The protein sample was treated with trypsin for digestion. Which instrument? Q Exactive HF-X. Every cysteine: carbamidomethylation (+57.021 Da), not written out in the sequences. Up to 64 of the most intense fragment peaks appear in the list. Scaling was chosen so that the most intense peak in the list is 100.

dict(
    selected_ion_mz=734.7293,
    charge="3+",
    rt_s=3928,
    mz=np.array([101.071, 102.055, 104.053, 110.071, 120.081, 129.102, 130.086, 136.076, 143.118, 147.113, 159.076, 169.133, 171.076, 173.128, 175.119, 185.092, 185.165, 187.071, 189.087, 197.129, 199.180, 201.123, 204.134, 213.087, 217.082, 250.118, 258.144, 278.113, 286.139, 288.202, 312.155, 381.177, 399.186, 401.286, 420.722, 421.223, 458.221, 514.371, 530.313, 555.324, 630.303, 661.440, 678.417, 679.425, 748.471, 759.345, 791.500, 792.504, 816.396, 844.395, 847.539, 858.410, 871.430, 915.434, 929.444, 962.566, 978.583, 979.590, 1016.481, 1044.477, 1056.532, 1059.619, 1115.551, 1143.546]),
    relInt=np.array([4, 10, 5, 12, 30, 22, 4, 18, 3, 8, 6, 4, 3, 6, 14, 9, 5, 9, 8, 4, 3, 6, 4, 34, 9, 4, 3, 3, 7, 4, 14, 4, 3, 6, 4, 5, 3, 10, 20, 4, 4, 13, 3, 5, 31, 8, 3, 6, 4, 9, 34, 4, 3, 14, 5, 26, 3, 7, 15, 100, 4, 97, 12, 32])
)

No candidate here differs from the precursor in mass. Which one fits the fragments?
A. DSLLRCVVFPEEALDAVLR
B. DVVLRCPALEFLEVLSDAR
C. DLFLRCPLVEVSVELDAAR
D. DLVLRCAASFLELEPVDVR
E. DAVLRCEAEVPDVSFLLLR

It's E: DAVLRCEAEVPDVSFLLLR.

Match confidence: probable
Explained peaks:
ion	m/z
b9	1044.477
y9	1059.619
y7	847.539
internal PD	213.087
b10	1143.546
y6	748.471
F immonium	120.081
y8	962.566
y9²⁺	530.313
a9	1016.481
b8	915.434
internal VPD	312.155
y1	175.119
y5	661.440
a10	1115.551
y4	514.371
E immonium	102.055
b7	844.395
internal PD-CO	185.092
b2	187.071
b3	286.139
a2	159.076
y3	401.286
y2	288.202
internal VP-CO	169.133
b5	555.324
internal VP	197.129
a3	258.144
b8²⁺	458.221
internal PDVS	399.186